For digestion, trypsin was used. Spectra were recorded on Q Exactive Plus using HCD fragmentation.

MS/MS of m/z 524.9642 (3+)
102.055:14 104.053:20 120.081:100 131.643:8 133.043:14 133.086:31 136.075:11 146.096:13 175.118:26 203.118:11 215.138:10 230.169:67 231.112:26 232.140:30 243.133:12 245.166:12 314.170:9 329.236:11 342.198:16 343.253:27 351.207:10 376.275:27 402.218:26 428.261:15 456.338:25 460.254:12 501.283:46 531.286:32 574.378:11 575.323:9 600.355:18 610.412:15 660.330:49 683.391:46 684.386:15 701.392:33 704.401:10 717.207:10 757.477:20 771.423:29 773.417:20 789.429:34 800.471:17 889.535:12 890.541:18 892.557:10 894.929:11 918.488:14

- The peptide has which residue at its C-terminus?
  That is arginine (R).

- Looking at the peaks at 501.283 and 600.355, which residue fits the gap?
  For a gap of 99.072, the match is valine (V), with residue mass 99.068.

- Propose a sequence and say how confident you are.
  (tmt)-GDVVTVIEAVEGR [99%]

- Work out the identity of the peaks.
  whole tag: 230.169
y(6): 660.330
b(5)-H2O: 683.391
b(3): 501.283
b(5): 701.392
y(5): 531.286
y(2): 232.140
b(2): 402.218
y(1): 175.118
y(7): 773.417
b(4): 600.355
b(6): 800.471
E immonium: 102.055
y(4): 460.254
int. DVV: 314.170

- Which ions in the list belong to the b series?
  b2, b3, b4, b5 and b6.